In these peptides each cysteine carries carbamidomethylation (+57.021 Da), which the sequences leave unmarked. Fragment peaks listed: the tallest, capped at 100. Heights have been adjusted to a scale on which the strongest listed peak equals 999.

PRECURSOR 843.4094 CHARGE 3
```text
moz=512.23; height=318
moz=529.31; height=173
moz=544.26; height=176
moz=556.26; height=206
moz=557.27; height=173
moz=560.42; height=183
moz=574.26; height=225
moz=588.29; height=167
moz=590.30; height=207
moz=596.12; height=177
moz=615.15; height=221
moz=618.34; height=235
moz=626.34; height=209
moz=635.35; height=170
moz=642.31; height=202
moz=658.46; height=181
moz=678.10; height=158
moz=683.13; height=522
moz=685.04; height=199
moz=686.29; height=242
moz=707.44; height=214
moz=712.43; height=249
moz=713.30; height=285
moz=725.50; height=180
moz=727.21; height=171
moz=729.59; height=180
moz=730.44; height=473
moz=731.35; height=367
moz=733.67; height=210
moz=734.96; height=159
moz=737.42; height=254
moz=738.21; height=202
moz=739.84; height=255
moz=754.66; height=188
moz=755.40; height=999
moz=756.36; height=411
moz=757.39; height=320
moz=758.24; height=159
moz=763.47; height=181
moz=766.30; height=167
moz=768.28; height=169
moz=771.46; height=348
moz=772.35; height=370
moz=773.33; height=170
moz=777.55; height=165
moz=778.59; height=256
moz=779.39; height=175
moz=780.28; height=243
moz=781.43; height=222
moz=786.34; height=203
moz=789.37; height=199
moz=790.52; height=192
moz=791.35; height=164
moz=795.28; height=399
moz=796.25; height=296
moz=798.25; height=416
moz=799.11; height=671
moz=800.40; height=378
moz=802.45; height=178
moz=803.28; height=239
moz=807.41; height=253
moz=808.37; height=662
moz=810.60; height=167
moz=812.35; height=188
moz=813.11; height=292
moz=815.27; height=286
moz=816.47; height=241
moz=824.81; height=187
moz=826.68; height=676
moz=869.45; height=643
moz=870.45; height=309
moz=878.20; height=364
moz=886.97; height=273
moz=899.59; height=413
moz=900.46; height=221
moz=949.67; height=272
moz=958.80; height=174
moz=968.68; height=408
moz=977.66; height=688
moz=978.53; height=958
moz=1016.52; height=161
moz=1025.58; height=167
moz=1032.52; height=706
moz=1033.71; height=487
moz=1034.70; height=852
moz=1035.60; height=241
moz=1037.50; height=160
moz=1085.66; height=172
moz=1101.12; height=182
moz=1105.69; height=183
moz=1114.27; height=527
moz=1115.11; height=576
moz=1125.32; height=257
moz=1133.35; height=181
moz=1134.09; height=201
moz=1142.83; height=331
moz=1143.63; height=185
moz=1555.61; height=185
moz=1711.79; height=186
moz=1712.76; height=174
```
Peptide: AGATCIGVIEHDGTLYNPEGIDPK selected as M+1 (85%); another sequence or form (15%)
Chemical formula: C109H171N29O38S; Monoisotopic mass: 2526.2061 Da; Matched intensity: 26%; Bonds covered: 10 of 23; Source protein: Glutamate dehydrogenase, mitochondrial (Gdh, P54385); Position in protein: 314-337; Taxon: Drosophila melanogaster; Precursor neutral mass: 2527.206 Da (M+1 peak)
Peak assignments: y5 (529.31), b6-H2O (556.26), b6 (574.26), y6 (658.46), b8-H2O (712.43), b8 (730.44), y7 (755.40), y7 isotope (756.36), y14++ (778.59), y8 (869.45), y8 isotope (870.45), b17++ (886.97), y16++ (899.59), y18++ (977.66), y9 (1032.52), y9 isotope (1033.71), y20++ (1114.27), b22++ (1142.83), y14 (1555.61)

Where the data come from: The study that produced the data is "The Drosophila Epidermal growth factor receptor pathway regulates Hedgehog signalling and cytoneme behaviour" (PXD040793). The sample was obtained from Drosophila melanogaster. Peptides were generated by digestion with trypsin. Mass spectrometer LTQ Orbitrap Velos, fragmentation CID. Low-resolution MS/MS; allow 0.5 m/z on fragment masses.